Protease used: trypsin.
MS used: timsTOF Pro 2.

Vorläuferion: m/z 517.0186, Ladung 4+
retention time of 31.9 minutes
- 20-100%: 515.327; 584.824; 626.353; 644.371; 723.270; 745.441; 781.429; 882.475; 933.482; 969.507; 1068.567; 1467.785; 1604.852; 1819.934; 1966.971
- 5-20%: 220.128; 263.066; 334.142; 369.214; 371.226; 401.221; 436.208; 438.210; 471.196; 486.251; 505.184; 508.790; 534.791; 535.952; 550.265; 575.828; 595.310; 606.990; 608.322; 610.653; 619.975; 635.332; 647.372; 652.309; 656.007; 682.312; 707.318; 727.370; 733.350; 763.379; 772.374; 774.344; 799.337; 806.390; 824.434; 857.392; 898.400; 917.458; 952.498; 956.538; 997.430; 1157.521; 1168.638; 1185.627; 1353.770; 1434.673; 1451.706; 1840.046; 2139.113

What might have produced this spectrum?
VM[Oxidation]DVHDGKVVSTHEQVLR
Est. probability: 99%

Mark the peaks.
y5 = 644.37 | y8 = 969.51 | y6 = 781.43 | y4 = 515.33 | y9 = 1068.57 | y14 = 1604.85 | y7 = 882.48 | y5-H2O = 626.35 | y13 = 1467.79 | internal HDGK = 438.21 | y9^2 = 534.79 | b8 = 898.40 | y16^3 = 606.99 | internal M[Oxidation]D = 263.07 | a3 = 334.14

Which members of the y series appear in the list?
y4, y5, y6, y7, y8, y9, y13, y14 and y16.

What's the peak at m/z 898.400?
Peak at m/z 898.400, assigned b8: the first 8 residues (VMDVHDGK), charge 1+.

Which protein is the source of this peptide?
Keratin, type I cytoskeletal 14 (KRT14, P02533), residues 452 to 469.